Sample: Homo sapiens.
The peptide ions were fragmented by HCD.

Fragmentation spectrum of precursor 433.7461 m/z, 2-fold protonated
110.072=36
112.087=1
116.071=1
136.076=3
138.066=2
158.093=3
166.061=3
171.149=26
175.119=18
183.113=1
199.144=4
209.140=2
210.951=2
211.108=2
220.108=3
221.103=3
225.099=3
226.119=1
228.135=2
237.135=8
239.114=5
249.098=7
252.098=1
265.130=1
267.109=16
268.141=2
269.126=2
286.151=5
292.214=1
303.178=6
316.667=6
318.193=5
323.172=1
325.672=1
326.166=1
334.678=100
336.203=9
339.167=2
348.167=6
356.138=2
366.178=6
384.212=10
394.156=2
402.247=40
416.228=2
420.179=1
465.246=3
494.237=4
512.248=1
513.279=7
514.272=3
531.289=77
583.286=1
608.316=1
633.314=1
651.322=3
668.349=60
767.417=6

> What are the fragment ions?
175.119  y(1)
303.178  y(2)
402.247  y(3)
531.289  y(4)
668.349  y(5)
334.678  y(5)++
767.417  y(6)
384.212  y(6)++
199.144  b(2)
336.203  b(3)
465.246  b(4)
158.093  y(1)-NH3
286.151  y(2)-NH3
513.279  y(4)-H2O
651.322  y(5)-NH3
325.672  y(5)-H2O++
326.166  y(5)-NH3++
318.193  b(3)-H2O
171.149  a(2)
209.140  int(VH-CO)
228.135  int(VQ)
237.135  int(VH)
239.114  int(HE-CO)
249.098  int(HE-H2O)
267.109  int(HE)
348.167  int(VHE-H2O)
366.178  int(VHE)
494.237  int(HEVQ)
110.072  imm H
112.087  imm R-NH3

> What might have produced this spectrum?
#1 VVHEVQR, probability 99%

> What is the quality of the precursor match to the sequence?
Calc. m/z 433.7458, error +0.7 ppm.

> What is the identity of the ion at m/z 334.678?
Identity of m/z 334.678: y(5)++ - the last 5 residues (HEVQR), charge 2+.

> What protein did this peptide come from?
Cytochrome P450 2C9 (CYP2C9, P11712), residues 351 to 357; it is shared, with other genes numbering 1.